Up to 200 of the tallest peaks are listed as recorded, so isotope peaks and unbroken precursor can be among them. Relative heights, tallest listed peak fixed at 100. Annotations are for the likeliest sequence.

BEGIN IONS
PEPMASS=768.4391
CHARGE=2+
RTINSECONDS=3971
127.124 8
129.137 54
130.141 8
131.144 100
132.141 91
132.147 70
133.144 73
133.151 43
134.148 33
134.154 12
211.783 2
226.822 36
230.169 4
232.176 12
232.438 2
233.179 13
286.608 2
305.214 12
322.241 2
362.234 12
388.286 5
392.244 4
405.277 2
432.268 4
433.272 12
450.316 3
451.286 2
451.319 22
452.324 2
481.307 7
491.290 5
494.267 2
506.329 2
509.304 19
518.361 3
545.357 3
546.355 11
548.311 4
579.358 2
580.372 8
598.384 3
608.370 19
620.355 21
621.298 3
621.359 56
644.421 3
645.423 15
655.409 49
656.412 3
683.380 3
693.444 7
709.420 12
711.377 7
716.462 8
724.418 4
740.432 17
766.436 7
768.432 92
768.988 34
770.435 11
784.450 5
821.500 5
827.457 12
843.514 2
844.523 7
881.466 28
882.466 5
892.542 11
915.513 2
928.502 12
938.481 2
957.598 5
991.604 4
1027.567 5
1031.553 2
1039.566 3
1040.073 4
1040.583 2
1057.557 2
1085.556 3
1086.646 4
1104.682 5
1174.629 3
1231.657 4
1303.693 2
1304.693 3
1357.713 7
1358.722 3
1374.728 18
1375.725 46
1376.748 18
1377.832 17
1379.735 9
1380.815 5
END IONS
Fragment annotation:
| m/z | ion |
|---|---|
| 451.319 | y1 +K[TMTpro] |
| 598.384 | y2 +F |
| 655.409 | y3 +G |
| 770.435 | y4 +N[Deamidated] |
| 827.457 | y5 +G |
| 928.502 | y6 +T |
| 1027.567 | y7 +V |
| 1174.629 | y8 +F |
| 362.234 | b1 +[TMTpro]-G |
| 509.304 | b2 +F |
| 608.370 | b3 +V |
| 709.420 | b4 +T |
| 766.436 | b5 +G |
| 881.466 | b6 +N[Deamidated] |
| 938.481 | b7 +G |
| 1085.556 | b8 +F |
| 491.290 | b2-H2O |
| 481.307 | a2 |
| 580.372 | a3 |
| 1057.557 | a8 |
| 768.432 | precursor^2 |
| 305.214 | intact tag |
| 127.124 | reporter ion |
| 129.137 | reporter ion |
| 130.141 | reporter ion |
| 131.144 | reporter ion |
| 132.141 | reporter ion |
| 132.147 | reporter ion |
| 133.144 | reporter ion |
| 133.151 | reporter ion |
| 134.148 | reporter ion |
| 134.154 | reporter ion |
| 452.324 | y1 iso1 |
| 656.412 | y3 iso1 |
| 882.466 | b6 iso1 |
Rank 1: [TMTpro]-GFVTGN[Deamidated]GFK[TMTpro]
Conf.: confident, 99%
PTMs: a TMTpro tag on the N-terminus, deamidation on N6 and a TMTpro tag on K9
Formula: C59[13C]14H112N12[15N]4O19
Monoisotopic mass: 1534.8641 Da
Intensity explained: 63%
Bonds covered: 8 of 8
Precursor neutral mass: 1534.864 Da

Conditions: Digestion protease: trypsin. Run on Orbitrap Fusion Lumos.